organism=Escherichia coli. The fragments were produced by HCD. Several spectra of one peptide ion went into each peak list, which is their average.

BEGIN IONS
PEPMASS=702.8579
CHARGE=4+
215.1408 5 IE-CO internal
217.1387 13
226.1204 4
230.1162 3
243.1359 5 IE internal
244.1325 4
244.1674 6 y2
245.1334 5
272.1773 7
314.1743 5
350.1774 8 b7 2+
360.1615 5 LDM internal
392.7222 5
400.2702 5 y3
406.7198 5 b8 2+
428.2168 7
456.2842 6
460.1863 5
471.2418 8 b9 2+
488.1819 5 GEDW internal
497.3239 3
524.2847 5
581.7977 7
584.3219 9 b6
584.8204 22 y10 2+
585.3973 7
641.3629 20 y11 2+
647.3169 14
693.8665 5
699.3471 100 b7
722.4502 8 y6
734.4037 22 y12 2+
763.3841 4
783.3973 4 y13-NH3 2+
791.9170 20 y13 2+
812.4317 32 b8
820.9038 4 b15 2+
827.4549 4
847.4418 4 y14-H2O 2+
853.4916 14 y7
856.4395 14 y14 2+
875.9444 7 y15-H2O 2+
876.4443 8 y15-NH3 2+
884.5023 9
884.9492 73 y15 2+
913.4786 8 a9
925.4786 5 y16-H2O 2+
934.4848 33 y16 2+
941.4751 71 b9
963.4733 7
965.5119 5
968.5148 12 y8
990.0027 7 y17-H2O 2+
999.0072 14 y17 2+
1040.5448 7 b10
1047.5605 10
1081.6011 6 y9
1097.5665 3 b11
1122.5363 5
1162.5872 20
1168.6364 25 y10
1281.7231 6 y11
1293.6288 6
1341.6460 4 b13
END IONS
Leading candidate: LRDAGADIEVGEDWISLDMHGKRPK
Reliability: 99%
Modifications: none
Theoretical neutral mass: 2807.4025 Da
Matched intensity: 78%
Backbone bonds with an ion: 16 of 24
Source protein: UDP-N-acetylglucosamine 1-carboxyvinyltransferase (murA, P0A749)
Residues: 266-290
Order not shown by the fragments: L1-A6, H20-K22, P24-K25